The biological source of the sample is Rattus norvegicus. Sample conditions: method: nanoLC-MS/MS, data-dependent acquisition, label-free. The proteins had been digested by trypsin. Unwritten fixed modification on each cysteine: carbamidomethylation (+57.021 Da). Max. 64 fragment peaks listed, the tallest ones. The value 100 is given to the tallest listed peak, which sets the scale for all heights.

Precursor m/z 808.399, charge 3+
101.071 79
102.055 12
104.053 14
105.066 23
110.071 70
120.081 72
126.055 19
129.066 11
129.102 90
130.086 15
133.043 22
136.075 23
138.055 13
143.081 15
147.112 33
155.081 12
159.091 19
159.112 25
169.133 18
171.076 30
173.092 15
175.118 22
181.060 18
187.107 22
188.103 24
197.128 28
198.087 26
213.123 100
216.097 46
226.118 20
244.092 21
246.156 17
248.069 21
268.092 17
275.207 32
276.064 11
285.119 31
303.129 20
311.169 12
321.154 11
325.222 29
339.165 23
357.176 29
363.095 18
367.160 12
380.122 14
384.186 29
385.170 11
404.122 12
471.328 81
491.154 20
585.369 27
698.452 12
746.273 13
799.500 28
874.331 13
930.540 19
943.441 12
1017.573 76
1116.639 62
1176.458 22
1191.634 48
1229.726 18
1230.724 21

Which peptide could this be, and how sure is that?
QSSVSCDQSSQIVSMTLNPVKK (confidence 99%)

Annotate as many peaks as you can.
* 147.112 = y1
* 275.207 = y2
* 471.328 = y4
* 585.369 = y5
* 698.452 = y6
* 799.500 = y7
* 930.540 = y8
* 1017.573 = y9
* 1116.639 = y10
* 1229.726 = y11
* 216.097 = b2
* 303.129 = b3
* 129.102 = y1-H2O
* 130.086 = y1-NH3
* 198.087 = b2-H2O
* 285.119 = b3-H2O
* 384.186 = b4-H2O
* 385.170 = b4-NH3
* 746.273 = b7-H2O
* 874.331 = b8-H2O
* 1176.458 = b11-H2O
* 101.071 = a1
* 188.103 = a2
* 159.112 = int. SV-CO
* 169.133 = int. PV-CO
* 187.107 = int. SV
* 197.128 = int. PV
* 244.092 = int. DQ
* 248.069 = int. SC
* 276.064 = int. CD
* 311.169 = int. NPV
* 325.222 = int. PVK
* 363.095 = int. SCD
* 404.122 = int. CDQ
* 491.154 = int. SCDQ
* 104.053 = immonium M
* 133.043 = immonium C(cam)
* 1230.724 = y11 M+1

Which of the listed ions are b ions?
b2 and b3.

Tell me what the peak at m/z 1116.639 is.
That's y10 at m/z 1116.639, in other words the last 10 residues (VSMTLNPVKK), charge 1+.